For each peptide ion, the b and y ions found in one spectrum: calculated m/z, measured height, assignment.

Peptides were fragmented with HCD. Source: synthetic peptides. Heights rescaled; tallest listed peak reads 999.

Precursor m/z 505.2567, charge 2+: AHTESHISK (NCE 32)
147.113	130	y1
209.103	999	b2
234.145	440	y2
310.151	80	b3
332.146	50	b6^2+
347.229	80	y3
388.688	20	b7^2+
432.204	10	b8^2+
439.194	30	b4
469.738	40	y8^2+
484.288	30	y4
526.226	30	b5
571.320	50	y5
663.284	60	b6
700.362	40	y6
776.369	20	b7
801.410	150	y7

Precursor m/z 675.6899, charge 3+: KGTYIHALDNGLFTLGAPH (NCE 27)
156.077	290	y1
253.130	999	y2
324.167	110	y3
350.692	200	b6^2+
371.698	60	y7^2+
381.188	450	y4
386.211	240	b7^2+
442.753	110	b8^2+
494.272	290	y5
500.267	260	b9^2+
557.288	180	b10^2+
563.319	90	b5
585.799	909	b11^2+
595.320	529	y6
642.341	669	b12^2+
700.378	100	b6
715.875	240	b13^2+
731.875	50	y14^2+
742.388	709	y7
766.399	200	b14^2+
771.415	70	b7
788.418	40	y15^2+
822.941	60	b15^2+
851.452	90	b16^2+
855.472	70	y8
886.970	120	b17^2+
912.494	90	y9
948.984	70	y18^2+
999.526	40	b9
1026.537	60	y10
1141.564	70	y11
1170.590	80	b11
1283.674	50	b12

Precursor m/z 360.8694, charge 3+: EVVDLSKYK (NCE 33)
147.113	180	y1
229.118	140	b2
263.155	40	y4^2+
310.176	659	y2
319.697	150	y5^2+
328.187	20	b3
377.211	210	y6^2+
426.745	90	y7^2+
438.271	220	y3
525.303	999	y4
638.387	430	y5
753.414	649	y6
852.483	20	y7

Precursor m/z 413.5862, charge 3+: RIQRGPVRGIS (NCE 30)
106.050	692	y1
270.192	384	b2
277.680	999	b4^2+
306.190	230	b5^2+
314.692	154	y6^2+
398.251	461	b3
404.251	384	b7^2+
421.254	77	y8^2+
432.257	154	y4
485.283	384	y9^2+
510.812	154	b9^2+
531.325	154	y5
541.825	615	y10^2+
611.374	307	b5
628.378	384	y6
685.399	615	y7

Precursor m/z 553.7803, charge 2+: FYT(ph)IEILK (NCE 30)
147.113	819	y1
311.139	569	b2
373.281	549	y3
502.324	579	y4
615.408	999	y5
796.422	949	y6

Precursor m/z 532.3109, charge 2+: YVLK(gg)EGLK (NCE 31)
147.113	50	y1
260.197	10	y2
263.139	250	b2
317.218	60	y3
376.223	10	b3
401.245	100	y6^2+
446.261	130	y4
450.779	30	y7^2+
688.399	250	y5
801.483	999	y6
900.551	160	y7
917.509	10	b7

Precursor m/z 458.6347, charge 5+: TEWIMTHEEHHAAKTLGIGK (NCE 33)
147.113	872	y1
204.134	999	y2
231.098	577	b2
244.166	84	y5^2+
317.218	169	y3
358.737	56	y7^2+
374.240	732	y4
429.774	155	y9^2+
487.324	338	y5
498.303	366	y10^2+
509.939	450	y14^3+
543.622	253	y15^3+
566.833	56	y11^2+
587.302	225	y16^3+
588.372	295	y6
624.996	56	y17^3+
695.875	281	y13^2+
716.466	98	y7
764.405	197	y14^2+
787.504	239	y8
814.929	281	y15^2+
858.541	267	y9
880.449	70	y16^2+

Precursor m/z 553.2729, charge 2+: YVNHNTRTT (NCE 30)
120.066	240	y1
221.113	90	y2
263.139	240	b2
365.186	310	y6^2+
377.182	120	b3
422.207	999	y7^2+
443.220	80	b7^2+
471.741	330	y8^2+
478.262	130	y4
493.744	120	b8^2+
592.305	519	y5
729.364	390	y6
843.407	809	y7

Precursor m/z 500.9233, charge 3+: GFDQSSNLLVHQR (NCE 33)
175.119	341	y1
205.097	463	b2
220.622	73	y3^2+
270.156	73	y4^2+
303.178	317	y2
320.124	171	b3
326.698	97	y5^2+
383.240	73	y6^2+
440.236	950	y3
483.778	146	y8^2+
527.294	366	y9^2+
539.305	999	y4
591.323	73	y10^2+
648.836	195	y11^2+
652.389	804	y5
765.473	219	y6
879.516	195	y7
966.548	195	y8
1053.580	292	y9

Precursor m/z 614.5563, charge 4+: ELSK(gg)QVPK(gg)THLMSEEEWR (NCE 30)
175.119	30	y1
243.134	20	b2
361.198	90	y2
490.241	40	y3
552.931	150	y12^3+
608.774	20	y9^2+
619.283	50	y4
659.298	20	y10^2+
700.362	40	b5
709.353	20	y15^3+
738.364	40	y16^3+
748.326	30	y5
776.058	10	y17^3+
780.367	70	y11^2+
799.431	10	b6
828.894	999	y12^2+
835.358	130	y6
878.428	50	y13^2+
942.457	20	y14^2+
966.399	90	y7
1079.483	40	y8
1216.542	30	y9
1317.589	40	y10

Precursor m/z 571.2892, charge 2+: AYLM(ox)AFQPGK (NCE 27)
147.113	50	y1
204.134	60	y2
235.108	579	b2
301.187	999	y3
348.192	200	b3
397.697	80	y7^2+
429.246	90	y4
454.239	789	y8^2+
495.227	140	b4
535.771	150	y9^2+
566.264	90	b5
576.314	180	y5
647.351	480	y6
713.333	90	b6
794.387	529	y7
841.391	110	b7
907.471	420	y8

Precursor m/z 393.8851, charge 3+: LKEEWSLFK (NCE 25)
147.113	270	y1
204.136	60	y3^2+
242.186	80	b2
247.652	100	y4^2+
250.639	20	b4^2+
294.181	639	y2
340.692	20	y5^2+
343.679	170	b5^2+
371.229	50	b3
387.195	80	b6^2+
407.265	440	y3
494.297	999	y4
500.271	130	b4
533.782	589	y8^2+
680.377	90	y5
686.351	50	b5
773.383	100	b6
809.419	50	y6
886.467	20	b7
938.462	60	y7

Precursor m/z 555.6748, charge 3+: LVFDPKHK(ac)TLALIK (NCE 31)
147.113	70	y1
213.160	140	b2
260.197	50	y2
373.281	30	y3
444.318	10	y4
483.311	90	y8^2+
547.358	20	y9^2+
557.402	20	y5
595.885	999	y10^2+
646.872	30	b11^2+
653.398	80	y11^2+
658.450	30	y6
703.414	30	b12^2+
726.932	619	y12^2+
776.466	150	y13^2+
828.555	60	y7
965.614	100	y8
1190.762	10	y10

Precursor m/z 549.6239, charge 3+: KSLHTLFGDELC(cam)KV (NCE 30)
118.086	125	y1
233.642	68	b4^2+
246.181	477	y2
260.152	45	y4^2+
284.166	477	b5^2+
340.708	443	b6^2+
406.212	534	y3
414.242	284	b7^2+
442.753	68	b8^2+
466.277	341	b4
484.231	193	y8^2+
500.267	329	b9^2+
519.296	318	y4
564.788	409	b10^2+
567.325	329	b5
621.330	182	b11^2+
648.339	238	y5
659.827	125	y11^2+
680.409	318	b6
701.345	91	b12^2+
759.885	182	y13^2+
763.365	227	y6
765.393	91	b13^2+
820.387	999	y7
827.477	68	b7
884.499	68	b8
967.455	965	y8
999.526	57	b9
1080.539	125	y9
1128.568	125	b10
1181.587	45	y10
1241.652	79	b11